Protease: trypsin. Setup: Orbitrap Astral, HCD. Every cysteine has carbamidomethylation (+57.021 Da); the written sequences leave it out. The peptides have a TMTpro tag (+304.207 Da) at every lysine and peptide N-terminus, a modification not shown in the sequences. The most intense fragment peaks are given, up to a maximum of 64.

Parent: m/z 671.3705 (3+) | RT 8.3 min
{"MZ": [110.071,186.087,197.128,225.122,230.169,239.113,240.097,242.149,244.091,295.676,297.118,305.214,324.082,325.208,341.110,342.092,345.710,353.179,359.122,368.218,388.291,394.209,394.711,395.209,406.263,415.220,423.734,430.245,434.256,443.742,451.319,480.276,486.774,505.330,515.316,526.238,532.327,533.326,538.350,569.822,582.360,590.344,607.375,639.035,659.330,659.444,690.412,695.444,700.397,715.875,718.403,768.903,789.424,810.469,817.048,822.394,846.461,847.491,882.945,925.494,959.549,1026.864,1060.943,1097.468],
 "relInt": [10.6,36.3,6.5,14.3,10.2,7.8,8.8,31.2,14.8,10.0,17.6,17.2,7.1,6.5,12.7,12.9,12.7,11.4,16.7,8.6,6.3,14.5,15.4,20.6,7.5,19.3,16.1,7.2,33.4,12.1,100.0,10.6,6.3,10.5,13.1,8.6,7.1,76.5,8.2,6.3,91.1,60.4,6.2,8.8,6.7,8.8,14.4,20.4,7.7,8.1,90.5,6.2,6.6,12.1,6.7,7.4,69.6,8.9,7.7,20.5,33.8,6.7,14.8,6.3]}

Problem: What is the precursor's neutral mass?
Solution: The value is 2011.090 Da, the product of (m/z − 1.00728) and 3.

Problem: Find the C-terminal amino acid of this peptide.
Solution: Residue: lysine (K).

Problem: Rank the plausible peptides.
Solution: EVGQQLQDDLMK (secure, 99%)

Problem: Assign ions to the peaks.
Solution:
y1	451.319
y2	582.360
b4	718.403
b2	533.326
b5	846.461
b3	590.344
GQ internal	186.087
b6	959.549
b1	434.256
QL internal	242.149
y5	925.494
y3	695.444
intact tag	305.214
QDD internal	359.122
QD internal	244.091
a4	690.412
b2-H2O	515.316
y4	810.469
a2	505.330
b4-H2O	700.397
a1	406.263